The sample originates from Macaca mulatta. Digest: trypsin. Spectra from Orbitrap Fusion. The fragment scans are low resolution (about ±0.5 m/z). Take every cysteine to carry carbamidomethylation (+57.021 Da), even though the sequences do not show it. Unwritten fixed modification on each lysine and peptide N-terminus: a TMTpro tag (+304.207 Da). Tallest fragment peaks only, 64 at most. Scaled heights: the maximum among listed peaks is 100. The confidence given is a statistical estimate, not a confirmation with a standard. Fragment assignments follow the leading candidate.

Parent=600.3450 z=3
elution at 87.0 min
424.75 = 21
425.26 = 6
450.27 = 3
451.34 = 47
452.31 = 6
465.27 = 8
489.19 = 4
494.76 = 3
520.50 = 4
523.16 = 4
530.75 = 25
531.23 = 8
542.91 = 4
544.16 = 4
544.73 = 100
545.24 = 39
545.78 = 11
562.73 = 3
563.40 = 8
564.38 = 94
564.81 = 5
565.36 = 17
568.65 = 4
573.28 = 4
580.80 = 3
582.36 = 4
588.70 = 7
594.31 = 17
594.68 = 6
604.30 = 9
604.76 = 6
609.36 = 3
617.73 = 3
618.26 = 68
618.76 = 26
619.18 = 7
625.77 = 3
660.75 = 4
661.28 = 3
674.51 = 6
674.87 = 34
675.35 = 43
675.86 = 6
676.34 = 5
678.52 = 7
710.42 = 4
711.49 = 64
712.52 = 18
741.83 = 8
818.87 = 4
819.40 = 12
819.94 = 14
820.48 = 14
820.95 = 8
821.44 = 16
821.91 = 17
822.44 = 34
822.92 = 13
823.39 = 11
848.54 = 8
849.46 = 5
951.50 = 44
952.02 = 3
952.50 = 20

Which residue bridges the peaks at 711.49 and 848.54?
The spacing of 137.05 matches histidine (H), whose residue mass is 137.06.

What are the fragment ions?
424.75: y4++
451.34: y1
452.31: y1 M+1
465.27: b1
544.73: b6++
564.38: y2
594.31: precursor-H2O+++
618.26: b7++
674.87: b8++
675.35: b3
711.49: y3
712.52: y3 M+1
822.44: b4
848.54: y4
849.46: y4 M+1
951.50: b5

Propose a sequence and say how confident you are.
CPLFEHFLK
Est. probability: 99%
Other contenders: n/a